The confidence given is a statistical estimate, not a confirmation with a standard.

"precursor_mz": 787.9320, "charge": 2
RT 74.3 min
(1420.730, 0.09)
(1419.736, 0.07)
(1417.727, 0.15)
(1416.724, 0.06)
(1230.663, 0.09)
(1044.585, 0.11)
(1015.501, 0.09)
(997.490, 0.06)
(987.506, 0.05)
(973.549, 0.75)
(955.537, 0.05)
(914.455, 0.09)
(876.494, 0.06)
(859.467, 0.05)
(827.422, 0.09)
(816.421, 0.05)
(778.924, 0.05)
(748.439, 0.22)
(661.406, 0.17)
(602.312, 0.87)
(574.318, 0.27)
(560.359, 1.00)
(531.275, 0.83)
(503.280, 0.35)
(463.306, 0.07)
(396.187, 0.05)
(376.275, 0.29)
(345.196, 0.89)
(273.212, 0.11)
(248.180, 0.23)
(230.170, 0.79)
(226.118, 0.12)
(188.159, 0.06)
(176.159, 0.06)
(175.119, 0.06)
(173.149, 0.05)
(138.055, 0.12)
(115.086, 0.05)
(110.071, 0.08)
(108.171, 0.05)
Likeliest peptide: [+229.1629]-DWAPQSTPSK[+229.1629]
Certainty: near certain
Could also be: none close
Modifications: a TMT 6/10/11-plex tag on the N-terminus and a TMT 6/10/11-plex tag on K10
Elemental formula: C65[13C]8H113N15[15N]2O21
Calculated monoisotopic mass: 1573.8506 Da
Precursor mass error: -0.7 ppm
Bond coverage: 9 of 9
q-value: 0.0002
Protein match: Aryl hydrocarbon receptor (Ahr, P30561)
Residues: 433-442
Organism: Mus musculus
Precursor neutral mass: 1573.849 Da
Ion assignments: y3 at 560.359 | b1 at 345.196 | b3 at 602.312 | b2 at 531.275 | intact tag at 230.170 | y7 at 973.549 | a2 at 503.280 | y1 at 376.275 | a3 at 574.318 | y5 at 748.439 | y4 at 661.406 | int. PQ at 226.118 | y8 at 1044.585 | b5 at 827.422 | b6 at 914.455 | y9 at 1230.663 | b7 at 1015.501 | y2 at 463.306 | b7-H2O at 997.490 | y6 at 876.494 | parent-H2O 2+ at 778.924 | a7 at 987.506 | y6-NH3 at 859.467 | y7-H2O at 955.537

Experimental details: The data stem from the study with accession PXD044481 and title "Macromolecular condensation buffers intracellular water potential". Source organism: Mus musculus. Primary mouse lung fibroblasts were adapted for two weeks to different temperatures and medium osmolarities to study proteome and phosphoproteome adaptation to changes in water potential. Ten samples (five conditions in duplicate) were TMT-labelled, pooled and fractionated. Conditions of this sample: material: primary lung fibroblasts; tmt channels: control, hypoosmotic, hyperosmotic, low temperature, high temperature (duplicates) mixed in one run. Cleavage enzyme: trypsin. Instrument: Q Exactive; fragmentation: HCD.